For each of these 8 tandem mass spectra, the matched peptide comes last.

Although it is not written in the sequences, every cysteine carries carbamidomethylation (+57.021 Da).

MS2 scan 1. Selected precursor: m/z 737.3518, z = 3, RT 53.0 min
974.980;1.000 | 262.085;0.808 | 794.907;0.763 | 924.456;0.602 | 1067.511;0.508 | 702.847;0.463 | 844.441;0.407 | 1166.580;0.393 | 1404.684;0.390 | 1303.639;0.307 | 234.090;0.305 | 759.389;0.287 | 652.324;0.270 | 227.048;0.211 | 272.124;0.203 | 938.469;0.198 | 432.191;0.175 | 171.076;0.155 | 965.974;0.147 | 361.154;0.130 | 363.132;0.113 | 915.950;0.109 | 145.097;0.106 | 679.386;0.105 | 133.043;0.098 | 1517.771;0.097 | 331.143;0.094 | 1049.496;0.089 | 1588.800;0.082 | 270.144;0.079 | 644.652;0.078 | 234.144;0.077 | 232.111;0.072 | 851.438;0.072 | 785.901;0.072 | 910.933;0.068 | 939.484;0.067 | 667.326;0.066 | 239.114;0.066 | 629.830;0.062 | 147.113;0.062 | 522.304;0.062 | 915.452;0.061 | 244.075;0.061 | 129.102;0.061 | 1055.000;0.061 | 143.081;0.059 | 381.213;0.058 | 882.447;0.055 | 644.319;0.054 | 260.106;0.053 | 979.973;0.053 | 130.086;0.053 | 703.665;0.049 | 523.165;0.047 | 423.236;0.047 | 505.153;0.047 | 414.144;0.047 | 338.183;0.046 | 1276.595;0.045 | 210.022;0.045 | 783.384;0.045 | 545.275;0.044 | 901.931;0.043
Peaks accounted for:
ion	m/z
y1 +K	147.113
y2 +S	234.144
y3 +F	381.213
y6 +RAA	679.386
y8 +GD	851.438
y9 +S	938.469
y10 +E	1067.511
y11 +V	1166.580
y12 +H	1303.639
y12²⁺	652.324
y13 +T	1404.684
y13²⁺	702.847
y14 +I	1517.771
y14²⁺	759.389
y15 +A	1588.800
y15²⁺	794.907
y16²⁺ +V	844.441
y17²⁺ +C	924.456
y18²⁺ +T	974.980
y19²⁺ +C	1055.000
y19³⁺	703.665
b2 +TC	262.085
b3 +T	363.132
b4 +C	523.165
y1-H2O	129.102
y1-NH3	130.086
y10-H2O	1049.496
y15-H2O²⁺	785.901
y17-H2O²⁺	915.452
y17-NH3²⁺	915.950
y18-H2O²⁺	965.974
b2-H2O	244.075
b4-H2O	505.153
a2	234.090
int. AA	143.081
int. CV-CO	232.111
int. TH	239.114
int. CV	260.106
int. CVA	331.143
int. THV	338.183
int. TCV	361.154
int. AITH	423.236
int. TCVA	432.191
imm C(cam)	133.043
Best candidate: TCTCVAITHVESGDRAAFSK (0.99)
Theoretical neutral mass: 2209.0256 Da; Share of listed intensity explained: 85%; Protein match: 60S ribosomal protein L7a (LOC113494564, A0A7E5VKL9); Protein positions: 200-219; Organism: Trichoplusia ni; Measured neutral mass: 2209.034 Da

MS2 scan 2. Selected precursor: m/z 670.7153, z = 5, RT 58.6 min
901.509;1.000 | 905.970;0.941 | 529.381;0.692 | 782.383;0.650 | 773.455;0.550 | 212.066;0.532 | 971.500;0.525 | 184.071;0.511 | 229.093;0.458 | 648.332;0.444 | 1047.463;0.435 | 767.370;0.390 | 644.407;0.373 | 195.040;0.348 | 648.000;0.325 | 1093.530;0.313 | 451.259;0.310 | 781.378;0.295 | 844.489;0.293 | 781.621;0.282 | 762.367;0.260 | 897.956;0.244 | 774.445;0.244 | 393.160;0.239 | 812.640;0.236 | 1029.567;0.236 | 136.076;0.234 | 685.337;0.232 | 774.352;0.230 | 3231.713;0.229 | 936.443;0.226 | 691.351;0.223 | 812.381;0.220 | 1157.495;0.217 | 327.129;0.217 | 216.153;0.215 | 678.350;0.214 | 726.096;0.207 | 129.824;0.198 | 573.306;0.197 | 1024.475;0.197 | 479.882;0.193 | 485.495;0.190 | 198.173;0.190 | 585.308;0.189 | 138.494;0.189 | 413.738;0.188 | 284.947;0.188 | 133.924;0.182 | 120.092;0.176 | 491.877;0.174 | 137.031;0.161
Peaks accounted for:
ion	m/z
y4	529.381
y5 +D	644.407
y6 +E	773.455
y7 +A	844.489
y8 +G	901.509
y8²⁺	451.259
y9 +Q	1029.567
y12²⁺ +PND	678.350
y15³⁺ +ERL	585.308
y16²⁺ +G	905.970
y17²⁺ +M	971.500
y17³⁺	648.000
y19²⁺ +DE	1093.530
y20³⁺ +N	767.370
b2 +NN	229.093
y7-H2O²⁺	413.738
b2-NH3	212.066
int. PND	327.129
imm Y	136.076
y17³⁺ M+1	648.332
Best candidate: NNGYERSASANDEMGERLPNDQGAEDLRIK (0.90)
Theoretical neutral mass: 3348.5389 Da; Share of listed intensity explained: 51%; Protein match: Zinc finger protein chinmo-like isoform X2 (LOC113493138, A0A7E5VEQ0); Protein positions: 280-309; Organism: Trichoplusia ni; Measured neutral mass: 3348.540 Da

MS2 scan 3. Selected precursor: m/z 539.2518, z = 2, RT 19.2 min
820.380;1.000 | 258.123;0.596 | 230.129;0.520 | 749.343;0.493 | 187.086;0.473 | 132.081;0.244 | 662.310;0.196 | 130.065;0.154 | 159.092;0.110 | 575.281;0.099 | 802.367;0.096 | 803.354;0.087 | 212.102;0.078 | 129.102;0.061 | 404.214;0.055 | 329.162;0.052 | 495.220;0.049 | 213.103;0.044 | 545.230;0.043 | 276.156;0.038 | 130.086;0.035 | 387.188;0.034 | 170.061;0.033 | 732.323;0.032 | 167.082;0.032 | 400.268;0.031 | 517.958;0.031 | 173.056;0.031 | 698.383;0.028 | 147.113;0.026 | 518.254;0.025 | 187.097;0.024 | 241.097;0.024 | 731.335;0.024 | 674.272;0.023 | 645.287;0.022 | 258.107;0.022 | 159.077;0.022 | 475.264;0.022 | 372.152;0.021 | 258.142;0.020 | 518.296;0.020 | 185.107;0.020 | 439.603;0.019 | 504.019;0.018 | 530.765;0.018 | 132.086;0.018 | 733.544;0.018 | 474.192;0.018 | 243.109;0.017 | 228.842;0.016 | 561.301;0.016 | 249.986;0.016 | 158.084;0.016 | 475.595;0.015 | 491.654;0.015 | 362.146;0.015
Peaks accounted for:
ion	m/z
y1 +K	147.113
y2 +E	276.156
y3 +Q	404.214
y4 +N	518.254
y5 +G	575.281
y6 +S	662.310
y7 +S	749.343
y8 +A	820.380
b2 +AW	258.123
b3 +A	329.162
y1-H2O	129.102
y1-NH3	130.086
y2-H2O	258.142
y3-NH3	387.188
y6-NH3	645.287
y7-H2O	731.335
y7-NH3	732.323
y8-H2O	802.367
y8-NH3	803.354
y9-NH3²⁺	495.220
a2	230.129
int. AS	159.077
int. NQ	243.109
int. QE	258.107
int. NQE	372.152
imm W	159.092
Best candidate: AWASSGNQEK (0.99)
Theoretical neutral mass: 1076.4887 Da; Share of listed intensity explained: 70%; Protein match: Conserved oligomeric Golgi complex subunit 7 (LOC113492313, A0A7E5VBA7); Protein positions: 20-29; Organism: Trichoplusia ni; Measured neutral mass: 1076.489 Da

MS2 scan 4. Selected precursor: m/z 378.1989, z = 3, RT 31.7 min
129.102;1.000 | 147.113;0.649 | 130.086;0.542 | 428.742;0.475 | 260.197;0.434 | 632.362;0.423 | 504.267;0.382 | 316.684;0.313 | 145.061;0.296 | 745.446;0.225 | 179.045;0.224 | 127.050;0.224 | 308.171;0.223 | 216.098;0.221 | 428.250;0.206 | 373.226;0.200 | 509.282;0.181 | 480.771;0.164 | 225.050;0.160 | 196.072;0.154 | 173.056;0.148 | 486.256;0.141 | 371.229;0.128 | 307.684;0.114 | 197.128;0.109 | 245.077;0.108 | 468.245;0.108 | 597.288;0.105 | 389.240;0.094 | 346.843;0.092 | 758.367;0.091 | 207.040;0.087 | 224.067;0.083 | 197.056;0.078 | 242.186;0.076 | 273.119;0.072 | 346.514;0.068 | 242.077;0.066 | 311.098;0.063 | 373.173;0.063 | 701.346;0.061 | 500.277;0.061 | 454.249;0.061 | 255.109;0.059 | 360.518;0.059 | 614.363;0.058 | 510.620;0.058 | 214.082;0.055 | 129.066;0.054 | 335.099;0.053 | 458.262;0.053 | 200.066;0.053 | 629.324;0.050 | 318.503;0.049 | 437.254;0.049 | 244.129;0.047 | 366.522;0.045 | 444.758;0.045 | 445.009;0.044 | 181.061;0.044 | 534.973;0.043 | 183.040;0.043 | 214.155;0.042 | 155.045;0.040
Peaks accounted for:
ion	m/z
y1 +K	147.113
y2 +I	260.197
y3 +E	389.240
y4 +D	504.267
y5 +K	632.362
y5²⁺	316.684
y6 +I	745.446
y6²⁺	373.226
y7²⁺ +Q	437.254
y8²⁺ +S	480.771
y9²⁺ +G	509.282
b2 +DG	173.056
b6	629.324
y1-H2O	129.102
y1-NH3	130.086
y2-H2O	242.186
y3-H2O	371.229
y4-H2O	486.256
y5-NH3²⁺	308.171
y7-H2O²⁺	428.250
y7-NH3²⁺	428.742
y9-H2O²⁺	500.277
b2-H2O	155.045
b3-H2O	242.077
a2	145.061
int. SQ	216.098
int. KD	244.129
int. DE	245.077
int. GSQ-H2O	255.109
int. GSQ	273.119
int. KDE	373.173
Best candidate: DGSQIKDEIK (0.99)
Theoretical neutral mass: 1131.5772 Da; Share of listed intensity explained: 73%; Measured neutral mass: 1131.575 Da

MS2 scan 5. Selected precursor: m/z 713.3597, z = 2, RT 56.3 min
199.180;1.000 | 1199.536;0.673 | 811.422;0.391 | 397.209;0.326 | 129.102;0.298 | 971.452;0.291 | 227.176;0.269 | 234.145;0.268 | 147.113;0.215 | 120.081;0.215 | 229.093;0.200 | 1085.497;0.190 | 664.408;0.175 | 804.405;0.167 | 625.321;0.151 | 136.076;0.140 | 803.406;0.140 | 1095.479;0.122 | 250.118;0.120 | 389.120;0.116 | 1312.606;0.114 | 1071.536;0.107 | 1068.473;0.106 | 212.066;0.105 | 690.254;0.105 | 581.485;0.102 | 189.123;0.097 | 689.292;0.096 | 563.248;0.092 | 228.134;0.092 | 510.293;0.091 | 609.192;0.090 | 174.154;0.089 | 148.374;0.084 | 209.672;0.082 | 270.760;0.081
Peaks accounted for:
ion	m/z
y1 +K	147.113
y2 +S	234.145
y3 +Y	397.209
y4 +I	510.293
y5 +D	625.321
y7 +VS	811.422
y8 +C	971.452
y9 +N	1085.497
y10 +N	1199.536
b2 +II	227.176
y1-H2O	129.102
y9-NH3	1068.473
a2	199.180
int. IN	228.134
int. NN	229.093
imm Y	136.076
Best candidate: IINNCVSDIYSK (0.90)
Theoretical neutral mass: 1424.6970 Da; Share of listed intensity explained: 67%; Protein match: Zinc finger protein 11-like isoform X1 (LOC113505528, A0A7E5WTC7); Protein positions: 111-122; Organism: Trichoplusia ni; Measured neutral mass: 1424.705 Da

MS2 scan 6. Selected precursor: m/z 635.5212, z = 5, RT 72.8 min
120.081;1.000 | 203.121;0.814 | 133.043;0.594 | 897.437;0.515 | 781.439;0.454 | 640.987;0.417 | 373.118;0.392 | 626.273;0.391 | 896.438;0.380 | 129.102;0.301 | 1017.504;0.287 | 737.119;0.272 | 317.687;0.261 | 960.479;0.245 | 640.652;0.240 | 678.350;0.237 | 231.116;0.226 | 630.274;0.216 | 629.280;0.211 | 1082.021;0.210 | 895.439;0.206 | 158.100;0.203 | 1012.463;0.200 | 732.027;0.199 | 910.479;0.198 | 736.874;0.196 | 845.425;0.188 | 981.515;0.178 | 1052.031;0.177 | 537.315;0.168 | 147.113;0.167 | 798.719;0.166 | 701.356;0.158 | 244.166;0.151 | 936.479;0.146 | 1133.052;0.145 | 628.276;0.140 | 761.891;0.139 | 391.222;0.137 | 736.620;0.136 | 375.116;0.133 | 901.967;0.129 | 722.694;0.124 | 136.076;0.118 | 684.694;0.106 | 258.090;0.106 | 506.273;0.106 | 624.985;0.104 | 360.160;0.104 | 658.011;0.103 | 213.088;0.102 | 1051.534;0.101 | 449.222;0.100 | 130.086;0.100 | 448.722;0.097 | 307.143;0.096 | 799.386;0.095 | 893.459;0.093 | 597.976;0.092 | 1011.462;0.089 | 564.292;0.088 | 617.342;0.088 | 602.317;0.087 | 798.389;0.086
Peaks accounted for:
ion	m/z
y1 +K	147.113
y4 +YRA	537.315
y5²⁺ +P	317.687
y6 +F	781.439
y6²⁺	391.222
y7 +E	910.479
y8 +A	981.515
b2 +MV	231.116
b3 +E	360.160
b17²⁺	960.479
b17³⁺	640.652
b18³⁺ +L	678.350
b21³⁺ +CAE	798.389
y1-H2O	129.102
y1-NH3	130.086
y5-NH3	617.342
y7-NH3	893.459
b12-NH3²⁺	701.356
a2	203.121
int. FPYR	564.292
imm F	120.081
imm C(cam)	133.043
imm Y	136.076
b17³⁺ M+1	640.987
b21³⁺ M+1	798.719
Best candidate: MVEVKPGMRSRFVESGELCAEFPYRAK (0.90)
Theoretical neutral mass: 3172.5620 Da; Share of listed intensity explained: 49%; Protein match: histone acetyltransferase (LOC113501652, A0A7E5WDX3); Protein positions: 1300-1326; Organism: Trichoplusia ni; Measured neutral mass: 3172.570 Da

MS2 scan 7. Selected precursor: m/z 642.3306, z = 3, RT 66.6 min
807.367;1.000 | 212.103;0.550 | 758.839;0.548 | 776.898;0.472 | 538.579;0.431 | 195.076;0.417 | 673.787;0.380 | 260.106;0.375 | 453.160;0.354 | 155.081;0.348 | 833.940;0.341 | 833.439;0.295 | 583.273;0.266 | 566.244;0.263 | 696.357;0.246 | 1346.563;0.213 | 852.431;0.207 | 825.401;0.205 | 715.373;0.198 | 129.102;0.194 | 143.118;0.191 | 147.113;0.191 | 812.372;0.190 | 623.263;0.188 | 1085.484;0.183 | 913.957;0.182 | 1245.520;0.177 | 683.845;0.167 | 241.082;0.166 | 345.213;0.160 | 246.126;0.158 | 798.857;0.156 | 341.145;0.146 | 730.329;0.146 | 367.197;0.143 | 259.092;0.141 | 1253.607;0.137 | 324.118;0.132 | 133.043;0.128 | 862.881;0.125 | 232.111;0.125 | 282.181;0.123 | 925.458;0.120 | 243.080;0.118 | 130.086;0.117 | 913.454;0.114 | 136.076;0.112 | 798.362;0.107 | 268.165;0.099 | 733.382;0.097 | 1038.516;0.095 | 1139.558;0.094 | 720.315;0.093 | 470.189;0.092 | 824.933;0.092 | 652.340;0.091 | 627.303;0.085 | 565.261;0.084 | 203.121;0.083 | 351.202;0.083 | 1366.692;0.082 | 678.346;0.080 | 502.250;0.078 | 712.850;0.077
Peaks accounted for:
ion	m/z
y1 +K	147.113
y4 +PEE	502.250
y6 +GR	715.373
y7 +H	852.431
y8 +W	1038.516
y9 +T	1139.558
y10 +N	1253.607
y10²⁺	627.303
y11 +L	1366.692
y11²⁺	683.845
y12²⁺ +V	733.382
y13²⁺ +S	776.898
y14²⁺ +L	833.439
y15²⁺ +C	913.454
b2 +VC	260.106
y1-H2O	129.102
y1-NH3	130.086
y14-NH3²⁺	824.933
a2	232.111
imm C(cam)	133.043
y14²⁺ M+1	833.940
y15²⁺ M+1	913.957
Best candidate: VCLSVLNTWHGRPEEK (0.99)
Theoretical neutral mass: 1923.9625 Da; Share of listed intensity explained: 30%; Measured neutral mass: 1923.970 Da

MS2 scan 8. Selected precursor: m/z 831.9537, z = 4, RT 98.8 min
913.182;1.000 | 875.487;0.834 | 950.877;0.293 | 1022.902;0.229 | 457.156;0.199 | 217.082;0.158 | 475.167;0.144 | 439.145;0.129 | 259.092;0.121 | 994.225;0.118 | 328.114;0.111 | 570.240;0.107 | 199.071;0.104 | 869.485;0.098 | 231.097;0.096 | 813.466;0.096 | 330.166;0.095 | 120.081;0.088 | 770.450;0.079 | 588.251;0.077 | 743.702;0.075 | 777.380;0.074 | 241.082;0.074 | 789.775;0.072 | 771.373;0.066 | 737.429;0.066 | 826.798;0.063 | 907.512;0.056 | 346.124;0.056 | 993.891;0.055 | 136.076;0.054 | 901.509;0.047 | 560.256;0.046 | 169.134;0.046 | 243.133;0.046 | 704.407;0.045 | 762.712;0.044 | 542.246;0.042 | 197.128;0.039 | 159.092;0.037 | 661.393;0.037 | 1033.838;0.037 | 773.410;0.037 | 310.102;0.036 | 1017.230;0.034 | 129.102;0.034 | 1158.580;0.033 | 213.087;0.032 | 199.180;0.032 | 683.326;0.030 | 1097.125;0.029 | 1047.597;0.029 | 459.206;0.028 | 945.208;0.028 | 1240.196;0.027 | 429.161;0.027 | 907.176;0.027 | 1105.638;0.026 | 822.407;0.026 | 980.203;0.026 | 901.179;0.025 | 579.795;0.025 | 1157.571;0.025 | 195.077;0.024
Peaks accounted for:
ion	m/z
y20³⁺	661.393
y21³⁺ +E	704.407
y22²⁺ +V	1105.638
y22³⁺	737.429
y23³⁺ +V	770.450
y24³⁺ +E	813.466
y26³⁺ +EG	875.487
y27³⁺ +I	913.182
y28³⁺ +I	950.877
y29³⁺ +E	993.891
y30³⁺ +S	1022.902
b2 +EE	259.092
b3 +S	346.124
b4 +E	475.167
b5 +I	588.251
y1-H2O	129.102
y21-NH3²⁺	1047.597
y22-NH3²⁺	1097.125
b2-H2O	241.082
b3-H2O	328.114
b4-H2O	457.156
b5-H2O	570.240
b6-H2O	683.326
a2	231.097
a5	560.256
int. ES-H2O	199.071
int. ES	217.082
int. EI	243.133
int. SEI	330.166
int. ESEI	459.206
y29³⁺ M+1	994.225
Best candidate: EESEIIEGEVVEVVVERSAGGGGARVGRLTLK (0.90)
Theoretical neutral mass: 3323.7685 Da; Share of listed intensity explained: 74%; Protein match: RuvB-like helicase (LOC113508933, A0A7E5X5W2); Protein positions: 132-163; Organism: Trichoplusia ni; Measured neutral mass: 3323.786 Da

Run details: The analysed material came from Trichoplusia ni. Enzyme: trypsin. The fragmentation method was HCD, and the measurements were made on Orbitrap Exploris 480.